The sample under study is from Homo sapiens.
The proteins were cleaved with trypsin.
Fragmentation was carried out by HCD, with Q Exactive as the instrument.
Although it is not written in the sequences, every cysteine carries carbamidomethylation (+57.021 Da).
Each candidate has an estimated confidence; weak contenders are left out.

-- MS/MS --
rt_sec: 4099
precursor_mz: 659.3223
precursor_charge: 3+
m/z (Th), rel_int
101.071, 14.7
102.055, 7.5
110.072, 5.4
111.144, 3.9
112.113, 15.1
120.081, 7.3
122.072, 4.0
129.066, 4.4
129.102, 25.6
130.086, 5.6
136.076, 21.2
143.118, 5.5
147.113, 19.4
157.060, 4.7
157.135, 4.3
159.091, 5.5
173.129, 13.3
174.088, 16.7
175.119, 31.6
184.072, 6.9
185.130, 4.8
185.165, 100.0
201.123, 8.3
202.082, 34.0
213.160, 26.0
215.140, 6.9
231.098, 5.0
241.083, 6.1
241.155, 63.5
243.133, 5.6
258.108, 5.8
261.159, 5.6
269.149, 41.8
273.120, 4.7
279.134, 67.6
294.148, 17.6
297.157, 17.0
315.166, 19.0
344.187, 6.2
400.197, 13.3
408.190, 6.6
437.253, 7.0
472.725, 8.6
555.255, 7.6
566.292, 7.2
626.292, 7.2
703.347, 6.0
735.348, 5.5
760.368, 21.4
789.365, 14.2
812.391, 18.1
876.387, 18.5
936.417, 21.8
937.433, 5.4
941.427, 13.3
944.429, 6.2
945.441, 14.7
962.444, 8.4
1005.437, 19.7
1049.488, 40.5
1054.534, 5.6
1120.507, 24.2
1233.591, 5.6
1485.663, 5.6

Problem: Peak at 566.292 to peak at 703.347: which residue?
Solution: The interval measures 137.055 and matches histidine (H), residue mass 137.059.

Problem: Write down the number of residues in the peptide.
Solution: Residues: 17.

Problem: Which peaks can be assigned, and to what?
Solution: [(185.165, "a2"), (1049.488, "y8"), (175.119, "y1"), (213.160, "b2"), (1120.507, "y9"), (760.368, "y6"), (136.076, "Imm-Y"), (101.071, "Imm-Q"), (472.725, "y7-H2O++"), (962.444, "y7"), (102.055, "Imm-E"), (566.292, "y4"), (437.253, "y3"), (944.429, "y7-H2O"), (703.347, "y5"), (1233.591, "y10"), (159.091, "Imm-W"), (110.072, "Imm-H"), (273.120, "int. GSQ")]

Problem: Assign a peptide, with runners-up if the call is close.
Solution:
1. LVGSQEELASW[Oxidation]GHEYVR (confidence 0.90)

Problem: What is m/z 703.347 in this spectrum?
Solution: Peak at m/z 703.347, assigned y5: the last 5 residues (HEYVR), charge 1+.

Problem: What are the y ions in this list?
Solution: y1, y3, y4, y5, y6, y7, y8, y9 and y10.

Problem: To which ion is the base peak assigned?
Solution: At m/z 185.165 the ion is a2, which denotes the first 2 residues (LV), charge 1+, minus CO.